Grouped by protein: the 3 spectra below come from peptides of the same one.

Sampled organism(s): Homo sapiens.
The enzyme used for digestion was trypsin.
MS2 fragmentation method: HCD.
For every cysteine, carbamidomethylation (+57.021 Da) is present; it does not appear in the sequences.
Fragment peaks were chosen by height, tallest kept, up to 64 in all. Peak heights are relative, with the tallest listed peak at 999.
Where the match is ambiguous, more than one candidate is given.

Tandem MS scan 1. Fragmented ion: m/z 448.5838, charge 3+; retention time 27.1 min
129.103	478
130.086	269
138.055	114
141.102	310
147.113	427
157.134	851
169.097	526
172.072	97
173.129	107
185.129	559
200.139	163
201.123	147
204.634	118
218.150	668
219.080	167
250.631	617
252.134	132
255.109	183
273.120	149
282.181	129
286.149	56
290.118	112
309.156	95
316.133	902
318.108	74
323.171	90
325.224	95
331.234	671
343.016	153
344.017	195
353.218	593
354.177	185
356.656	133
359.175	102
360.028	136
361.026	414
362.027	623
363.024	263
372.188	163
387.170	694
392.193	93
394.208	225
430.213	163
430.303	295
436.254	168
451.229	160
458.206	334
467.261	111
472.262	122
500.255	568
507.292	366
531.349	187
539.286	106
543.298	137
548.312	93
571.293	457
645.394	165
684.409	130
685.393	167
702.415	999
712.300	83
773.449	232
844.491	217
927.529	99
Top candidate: IAPAM(+15.99)AAGNTVIAK [very strong, 99%]
Interpreted peaks: y1-18 129.103, y1-17 130.086, internal AP-28 141.102, y1 147.113, a2 157.134, internal AP 169.097, internal GN 172.072, b2 185.129, y2-18 200.139, y2-17 201.123, y2 218.150, internal AM(+15.99) 219.080, internal GNT-18 255.109, internal GNT 273.120, b3 282.181, internal AM(+15.99)A 290.118, internal PAM(+15.99) 316.133, a4 325.224, y3 331.234, b4 353.218, internal GNTV 372.188, internal APAM(+15.99) 387.170, y4 430.303, b5-64 436.254, internal PAM(+15.99)AA 458.206, a5 472.262, b5 500.255, b6-64 507.292, y5 531.349, a6 543.298, b6 571.293, y6 645.394, y7-18 684.409, y7-17 685.393, y7 702.415, y8 773.449, y9 844.491, y10-64 927.529

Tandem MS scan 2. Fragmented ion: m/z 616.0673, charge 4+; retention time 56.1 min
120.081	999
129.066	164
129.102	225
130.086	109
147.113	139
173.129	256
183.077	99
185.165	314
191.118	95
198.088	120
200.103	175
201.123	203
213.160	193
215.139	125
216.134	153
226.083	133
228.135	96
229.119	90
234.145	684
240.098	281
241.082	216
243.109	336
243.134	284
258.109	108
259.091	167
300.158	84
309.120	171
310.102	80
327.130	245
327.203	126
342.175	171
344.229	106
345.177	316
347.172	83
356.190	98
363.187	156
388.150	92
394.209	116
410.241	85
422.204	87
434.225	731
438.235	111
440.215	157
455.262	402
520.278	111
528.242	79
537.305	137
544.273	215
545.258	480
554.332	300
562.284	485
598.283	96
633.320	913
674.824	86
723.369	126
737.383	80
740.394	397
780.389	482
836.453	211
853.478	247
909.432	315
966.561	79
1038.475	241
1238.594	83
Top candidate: VLNQVADLLEQSLEEFAQAESK [very strong, 99%]
Interpreted peaks: imm. F 120.081, y1-18 129.102, y1-17 130.086, y1 147.113, internal SL-28 173.129, a2 185.165, internal AQ 200.103, internal SL 201.123, b2 213.160, internal LE-28 215.139, y2-18 216.134, internal LN 228.135, internal DL 229.119, y2 234.145, internal EQ-18 240.098, internal EE-18 241.082, internal NQ 243.109, internal LE 243.134, internal EQ 258.109, internal EE 259.091, internal ADL 300.158, b3 327.203, internal NQV 342.175, y3-18 345.177, internal FAQ 347.172, internal LNQ 356.190, y3 363.187, y4 434.225, b4-17 438.235, b4 455.262, b5-17 537.305, y5-18 544.273, y5-17 545.258, b5 554.332, y5 562.284, y6 633.320, y12-18^2 674.824, b7-17 723.369, b7 740.394, y7 780.389, b8-17 836.453, b8 853.478, y8 909.432, b9 966.561, y9 1038.475, y11 1238.594

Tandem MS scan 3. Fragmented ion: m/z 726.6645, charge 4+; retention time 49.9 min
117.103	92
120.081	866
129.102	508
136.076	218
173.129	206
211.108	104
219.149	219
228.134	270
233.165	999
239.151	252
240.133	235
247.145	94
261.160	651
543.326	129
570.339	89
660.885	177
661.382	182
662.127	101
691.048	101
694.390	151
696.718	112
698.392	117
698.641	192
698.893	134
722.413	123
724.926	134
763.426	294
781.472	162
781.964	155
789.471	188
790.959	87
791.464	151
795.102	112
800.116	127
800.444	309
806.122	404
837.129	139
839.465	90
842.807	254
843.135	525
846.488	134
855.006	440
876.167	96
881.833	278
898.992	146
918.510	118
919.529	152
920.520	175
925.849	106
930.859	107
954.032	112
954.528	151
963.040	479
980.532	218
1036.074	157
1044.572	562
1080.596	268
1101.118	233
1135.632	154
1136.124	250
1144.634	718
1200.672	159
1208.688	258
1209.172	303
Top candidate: IFVQKSIYSEFLKRFVEATRKWK [very strong, 99%]
Interpreted peaks: imm. F 120.081, y1-18 129.102, imm. Y 136.076, internal FV-28 219.149, internal VQ 228.134, a2 233.165, internal FV 247.145, b2 261.160, y13^3 570.339, y10^2 660.885, y10^2 M+1 661.382, y16^3 696.718, y22^4 698.392, y22^4 M+1 698.641, y22^4 M+2 698.893, prec-17^4 722.413, y11^2 724.926, y18^3 763.426, y12^2 781.472, y6 789.471, y19^3 806.122, y13-17^2 846.488, y13^2 855.006, y21^3 881.833, y7 918.510, y14^2 919.529, y22^3 930.859, y15-18^2 954.032, y15-17^2 954.528, y15^2 963.040, y16-17^2 1036.074, y16^2 1044.572, y17^2 1101.118, y18-17^2 1136.124, y18^2 1144.634, y19^2 1208.688

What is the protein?
2-aminomuconic semialdehyde dehydrogenase (ALDH8A1, Q9H2A2).

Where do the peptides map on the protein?
VLNQVADLLEQSLEEFAQAESK (72-93), IAPAMAAGNTVIAK (165-178), IFVQKSIYSEFLKRFVEATRKWK (293-315).

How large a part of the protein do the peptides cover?
Sequence coverage: 59/487 residues, 12%.